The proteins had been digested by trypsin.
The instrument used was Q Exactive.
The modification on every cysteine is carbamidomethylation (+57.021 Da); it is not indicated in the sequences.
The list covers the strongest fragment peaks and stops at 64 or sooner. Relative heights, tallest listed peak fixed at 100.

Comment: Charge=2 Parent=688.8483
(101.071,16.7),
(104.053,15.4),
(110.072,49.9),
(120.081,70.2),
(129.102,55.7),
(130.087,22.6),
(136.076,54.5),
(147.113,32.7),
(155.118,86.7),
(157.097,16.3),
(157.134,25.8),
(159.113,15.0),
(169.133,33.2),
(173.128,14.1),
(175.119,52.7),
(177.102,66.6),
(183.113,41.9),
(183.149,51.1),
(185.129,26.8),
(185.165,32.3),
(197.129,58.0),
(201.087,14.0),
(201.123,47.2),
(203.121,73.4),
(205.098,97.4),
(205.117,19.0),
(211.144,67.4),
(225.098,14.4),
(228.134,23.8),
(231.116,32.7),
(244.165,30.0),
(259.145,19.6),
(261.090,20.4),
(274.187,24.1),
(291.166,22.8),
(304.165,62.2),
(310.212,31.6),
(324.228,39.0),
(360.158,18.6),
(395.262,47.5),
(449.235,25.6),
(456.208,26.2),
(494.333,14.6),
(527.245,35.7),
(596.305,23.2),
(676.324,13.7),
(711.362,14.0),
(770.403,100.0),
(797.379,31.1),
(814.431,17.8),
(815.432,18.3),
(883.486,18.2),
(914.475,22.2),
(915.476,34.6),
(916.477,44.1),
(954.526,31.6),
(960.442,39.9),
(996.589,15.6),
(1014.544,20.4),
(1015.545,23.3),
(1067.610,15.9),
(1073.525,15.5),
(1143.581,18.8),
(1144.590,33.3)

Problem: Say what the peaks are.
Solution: {"147.113": "y1", "291.166": "y3", "449.235": "y5", "596.305": "y6", "797.379": "y8", "960.442": "y9", "1073.525": "y10", "205.098": "b2", "304.165": "b3", "129.102": "y1-H2O", "130.087": "y1-NH3", "177.102": "a2", "120.081": "Imm-F", "136.076": "Imm-Y"}

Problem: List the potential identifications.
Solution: GFVIYSNFGTSGK
Probability correct: 0.99

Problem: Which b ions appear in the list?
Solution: b2 and b3.

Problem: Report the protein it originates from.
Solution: pyridoxal 5'-phosphate synthase (pdx-4, Q7S8J8), residues 134 to 146.

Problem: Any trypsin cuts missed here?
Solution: Zero.